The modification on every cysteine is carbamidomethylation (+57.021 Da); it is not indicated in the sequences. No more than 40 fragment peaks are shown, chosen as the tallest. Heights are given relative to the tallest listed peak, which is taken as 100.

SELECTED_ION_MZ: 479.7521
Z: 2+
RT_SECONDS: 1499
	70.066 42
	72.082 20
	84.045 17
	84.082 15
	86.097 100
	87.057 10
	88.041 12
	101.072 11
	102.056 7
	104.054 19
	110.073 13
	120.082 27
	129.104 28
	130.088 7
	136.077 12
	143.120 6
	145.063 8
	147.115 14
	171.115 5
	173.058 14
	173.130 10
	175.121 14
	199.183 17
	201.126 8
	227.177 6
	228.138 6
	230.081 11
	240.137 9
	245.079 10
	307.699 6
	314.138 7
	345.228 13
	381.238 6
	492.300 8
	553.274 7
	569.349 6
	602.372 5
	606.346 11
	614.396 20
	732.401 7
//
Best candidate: DGGDPSGLLK (prob. 0.65)
Assigned peaks: y1+ = 147.115, y6+ = 614.396, y6++ = 307.699, b2+ = 173.058, b3+ = 230.081, y1-H2O+ = 129.104, y1-NH3+ = 130.088, a1+ = 88.041, a2+ = 145.063, int GL-CO = 143.120, int GL = 171.115, int LL-CO = 199.183, int LL = 227.177, immonium P = 70.066, immonium K-NH3 = 84.082, immonium L/I = 86.097

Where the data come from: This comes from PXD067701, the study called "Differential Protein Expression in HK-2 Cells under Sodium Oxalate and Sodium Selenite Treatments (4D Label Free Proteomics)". The analysed material came from Homo sapiens. Human proximal tubular HK-2 cells were exposed to sodium oxalate (with sodium selenite also studied) to investigate oxalate-induced injury and ferroptosis by label-free proteomics. These runs hold untreated HK-2 cells and sodium oxalate-treated cells, three replicates each. Sample details: strain: HK-2; material: cells; treatment: sodium oxalate. The digesting enzyme was trypsin. MS2 spectra: HCD, acquired on Q Exactive.